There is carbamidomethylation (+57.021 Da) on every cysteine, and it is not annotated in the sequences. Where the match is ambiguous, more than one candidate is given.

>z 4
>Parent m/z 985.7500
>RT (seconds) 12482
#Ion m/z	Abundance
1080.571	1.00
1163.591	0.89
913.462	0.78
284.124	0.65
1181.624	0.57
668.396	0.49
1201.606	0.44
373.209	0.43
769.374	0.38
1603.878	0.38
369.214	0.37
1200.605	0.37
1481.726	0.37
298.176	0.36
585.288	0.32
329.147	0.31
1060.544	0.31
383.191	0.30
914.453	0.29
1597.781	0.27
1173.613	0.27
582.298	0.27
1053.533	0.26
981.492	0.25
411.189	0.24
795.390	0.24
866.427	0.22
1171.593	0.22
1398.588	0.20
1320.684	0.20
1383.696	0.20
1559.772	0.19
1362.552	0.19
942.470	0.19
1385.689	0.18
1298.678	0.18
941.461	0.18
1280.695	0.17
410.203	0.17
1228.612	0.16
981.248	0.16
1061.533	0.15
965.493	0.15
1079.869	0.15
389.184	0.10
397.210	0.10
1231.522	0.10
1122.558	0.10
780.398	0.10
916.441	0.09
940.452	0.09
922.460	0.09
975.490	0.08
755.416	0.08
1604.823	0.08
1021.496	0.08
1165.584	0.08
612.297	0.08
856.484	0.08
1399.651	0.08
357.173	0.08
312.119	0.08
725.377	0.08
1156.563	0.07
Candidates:
- QEAVFENLDKPGETQVISYEMLHVTPPMSPPDVLK with an M+1 precursor: low
Ions assigned: y(6) (668.40) | y(7) (755.42) | y(10) (1080.57) | y(11) (1181.62) | y(12) (1280.70) | y(25)^3 (922.46) | b(3) (329.15) | y(7)-H2O^2 (369.21) | y(11)-H2O (1163.59) | b(3)-NH3 (312.12) | b(4)-H2O (410.20) | b(4)-NH3 (411.19) | b(10)-H2O (1156.56) | b(17)-NH3^2 (941.46) | precursor-NH3^4 (981.25) | internal PGE (284.12) | internal VTP (298.18) | internal ENL (357.17) | internal PGETQV (612.30) | precursor-NH3^4 M+1 (981.49)

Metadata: Sample species: Homo sapiens. Experimental condition: material: colon mucosa biopsy (sigmoid); clinical group: ulcerative colitis (non-inflamed tissue); method: nanoLC C18, Q Exactive Plus, positive DDA, label-free. The digesting enzyme was trypsin. Which fragmentation method? HCD.